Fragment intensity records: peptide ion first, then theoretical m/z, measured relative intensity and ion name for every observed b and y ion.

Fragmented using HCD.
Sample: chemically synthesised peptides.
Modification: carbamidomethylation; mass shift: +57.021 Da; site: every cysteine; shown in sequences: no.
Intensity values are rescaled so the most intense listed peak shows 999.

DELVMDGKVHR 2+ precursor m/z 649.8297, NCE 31
175.119 197 y1
245.077 749 b2
312.178 82 y2
356.198 95 y6²⁺
358.161 919 b3
421.719 135 y7²⁺
457.229 280 b4
471.253 143 y8²⁺
527.795 212 y9²⁺
596.363 321 y5
711.390 673 y6
842.430 999 y7
941.499 308 y8
1054.583 72 y9

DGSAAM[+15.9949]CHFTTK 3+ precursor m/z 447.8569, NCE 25
147.113 240 y1
173.056 372 b2
248.160 145 y2
260.088 134 b3
349.208 155 y3
470.704 254 y7²⁺
496.277 138 y4
506.223 999 y8²⁺
541.742 817 y9²⁺
585.258 669 y10²⁺
613.768 591 y11²⁺
633.336 77 y5
793.366 132 y6
940.402 96 y7

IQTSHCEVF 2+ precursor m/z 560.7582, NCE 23
166.086 788 y1
242.150 478 b2
265.155 220 y2
343.198 42 b3
364.163 12 b6²⁺
428.685 604 b7²⁺
478.219 997 b8²⁺
504.216 68 y8²⁺
554.228 35 y4
567.289 50 b5
691.287 37 y5
727.319 18 b6
778.319 75 y6
856.362 650 b7
879.367 741 y7
955.430 999 b8
1007.425 102 y8

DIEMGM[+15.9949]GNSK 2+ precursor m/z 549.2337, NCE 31
147.113 359 y1
229.118 675 b2
234.145 220 y2
358.161 434 b3
405.209 337 y4
435.178 87 y8²⁺
609.266 642 y6
740.307 849 y7
869.349 999 y8

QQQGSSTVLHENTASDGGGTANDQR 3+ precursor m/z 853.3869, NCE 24
175.119 56 y1
257.124 455 b2
303.178 690 y2
385.183 129 b3
418.204 78 y3
438.202 125 y9²⁺
495.715 50 y10²⁺
532.247 196 y4
539.231 259 y11²⁺
574.750 84 y12²⁺
603.284 226 y5
655.310 44 b12²⁺
704.332 167 y6
705.834 70 b13²⁺
741.353 123 b14²⁺
746.817 43 y15²⁺
761.354 311 y7
784.869 81 b15²⁺
815.346 393 y16²⁺
818.375 322 y8
842.382 727 b16²⁺
871.888 307 y17²⁺
875.397 824 y9
921.422 143 y18²⁺
927.914 58 b19²⁺
971.946 283 y19²⁺
990.424 506 y10
1015.462 462 y20²⁺
1058.978 278 y21²⁺
1077.456 816 y11
1087.489 999 y22²⁺
1128.492 87 b23²⁺
1148.493 249 y12
1151.518 584 y23²⁺
1249.540 140 y13
1363.583 86 y14
1492.626 103 y15

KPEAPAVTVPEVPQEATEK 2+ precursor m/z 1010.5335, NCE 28
147.113 28 y1
226.155 147 b2
276.155 52 y2
355.198 51 b3
377.203 95 y3
426.235 442 b4
448.240 91 y4
577.283 68 y5
594.325 74 b6
693.393 285 b7
794.441 124 b8
797.920 50 y15²⁺
802.394 628 y7
822.436 19 b16²⁺
833.438 22 y16²⁺
893.509 841 b9
897.960 28 y17²⁺
901.463 123 y8
946.486 198 y18²⁺
1119.604 83 b11
1127.558 999 y10
1218.673 445 b12
1226.626 140 y11
1327.674 195 y12
1426.742 64 y13
1572.827 20 b15
1594.832 188 y15
1665.869 56 y16

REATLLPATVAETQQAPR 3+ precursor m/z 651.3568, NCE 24
175.119 26 y1
272.172 434 y2
343.209 265 y3
350.690 40 y6²⁺
391.232 32 b7²⁺
426.751 40 b8²⁺
450.730 45 y8²⁺
471.267 163 y4
477.274 166 b9²⁺
500.265 41 y9²⁺
526.809 100 b10²⁺
562.327 237 b11²⁺
571.320 120 b5
599.326 239 y5
626.848 108 b12²⁺
634.833 180 y12²⁺
677.372 80 b13²⁺
684.404 999 b6
700.374 370 y6
805.431 131 b15²⁺
829.416 480 y7
840.949 181 b16²⁺
852.494 139 b8
900.453 710 y8
953.541 218 b9
999.522 36 y9
1052.610 148 b10
1100.569 33 y10

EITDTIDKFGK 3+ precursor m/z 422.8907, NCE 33
147.113 257 y1
204.134 243 y2
243.134 27 b2
297.666 26 y5²⁺
351.203 499 y3
354.208 97 y6²⁺
404.732 200 y7²⁺
462.245 180 y8²⁺
479.298 324 y4
512.769 176 y9²⁺
594.325 999 y5
707.409 470 y6
808.456 422 y7
923.483 136 y8

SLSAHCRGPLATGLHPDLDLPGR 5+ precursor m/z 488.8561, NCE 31
165.100 345 y3²⁺
175.119 186 y1
201.123 159 b2
232.140 207 y2
329.193 999 y3
397.216 31 y11³⁺
406.695 184 b7²⁺
435.206 37 b8²⁺
441.738 84 y8²⁺
442.277 71 y4
510.267 41 y9²⁺
520.268 48 b15³⁺
540.274 159 b10²⁺
557.304 36 y5
575.793 100 b11²⁺
590.962 260 b17³⁺
595.320 46 y11²⁺
628.656 105 b18³⁺
645.844 86 y12²⁺
649.007 60 y18³⁺
654.828 69 b13²⁺
666.999 543 b19³⁺
670.388 60 y6
681.362 48 y13²⁺
694.694 32 y19³⁺
711.370 65 b14²⁺
779.899 89 b15²⁺
785.415 59 y7
812.383 40 b7
882.468 115 y8
1421.732 25 b14

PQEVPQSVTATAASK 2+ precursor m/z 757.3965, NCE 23
147.113 9 y1
226.119 221 b2
234.145 27 y2
305.182 16 y3
355.161 263 b3
376.219 15 y4
454.230 856 b4
477.267 14 y5
530.785 30 y11²⁺
548.304 19 y6
551.282 15 b5
580.320 6 y12²⁺
649.352 57 y7
679.341 19 b6
708.870 35 y14²⁺
766.373 13 b7
835.452 33 y9
865.441 26 b8
963.511 17 y10
966.489 9 b9
1037.526 9 b10
1060.563 999 y11
1138.574 3 b11
1159.632 82 y12
1209.611 4 b12
1280.648 11 b13
1288.674 133 y13